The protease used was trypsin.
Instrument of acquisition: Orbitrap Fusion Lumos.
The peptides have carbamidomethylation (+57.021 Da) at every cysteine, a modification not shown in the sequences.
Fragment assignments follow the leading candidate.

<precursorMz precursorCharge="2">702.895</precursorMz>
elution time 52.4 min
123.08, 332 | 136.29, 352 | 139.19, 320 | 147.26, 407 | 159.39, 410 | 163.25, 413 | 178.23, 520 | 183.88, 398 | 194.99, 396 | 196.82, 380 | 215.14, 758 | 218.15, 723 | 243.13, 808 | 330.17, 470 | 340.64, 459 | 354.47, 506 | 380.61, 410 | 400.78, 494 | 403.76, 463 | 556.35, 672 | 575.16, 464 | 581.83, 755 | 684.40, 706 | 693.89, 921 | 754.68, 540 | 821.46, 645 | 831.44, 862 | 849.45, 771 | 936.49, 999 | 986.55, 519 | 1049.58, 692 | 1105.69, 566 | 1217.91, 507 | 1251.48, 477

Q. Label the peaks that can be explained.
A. 218.15 -> y_2 +AK | 556.35 -> y_5 +PIQ | 684.40 -> y_7 +GA | 821.46 -> y_8 +H | 936.49 -> y_9 +D | 1049.58 -> y_10 +L | 581.83 -> y_11(2+) +L | 243.13 -> b_2 +EI | 849.45 -> b_8 | 831.44 -> b_8-H2O | 215.14 -> a_2 | 693.89 -> precursor-H2O(2+)

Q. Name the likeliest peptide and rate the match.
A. EILLDHGAPIQAK
Probability: 0.99
Not ruled out: nothing close

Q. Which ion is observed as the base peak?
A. The ion at m/z 936.49 is y_9, corresponding to the last 9 residues (DHGAPIQAK), charge 1+.

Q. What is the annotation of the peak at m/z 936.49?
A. Ion: y_9. m/z: 936.49. Corresponds to the last 9 residues (DHGAPIQAK), charge 1+.

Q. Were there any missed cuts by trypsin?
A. None were missed.